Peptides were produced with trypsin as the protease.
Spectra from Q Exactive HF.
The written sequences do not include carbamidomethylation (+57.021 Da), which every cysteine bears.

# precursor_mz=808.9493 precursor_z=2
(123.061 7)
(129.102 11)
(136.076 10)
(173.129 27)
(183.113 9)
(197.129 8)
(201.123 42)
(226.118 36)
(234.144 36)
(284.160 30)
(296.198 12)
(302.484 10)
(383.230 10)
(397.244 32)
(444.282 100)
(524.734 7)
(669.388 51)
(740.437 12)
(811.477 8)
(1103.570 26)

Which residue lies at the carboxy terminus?
K (lysine).

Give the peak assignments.
234.14,y2
444.28,y4
669.39,y6
740.44,y7
811.48,y8
1103.57,y10
201.12,b2
129.10,y1-H2O
183.11,b2-H2O
296.20,b3-H2O
397.24,b4-H2O
173.13,a2
226.12,int PQ
136.08,imm. Y

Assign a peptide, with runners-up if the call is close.
LSLTVYEAAPQPLSK
How sure: 99%

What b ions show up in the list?
b2.

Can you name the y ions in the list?
y2, y4, y6, y7, y8 and y10.

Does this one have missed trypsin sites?
None present.

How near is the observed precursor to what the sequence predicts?
By calculation the m/z is 808.9483, which means an error of +1.2 ppm.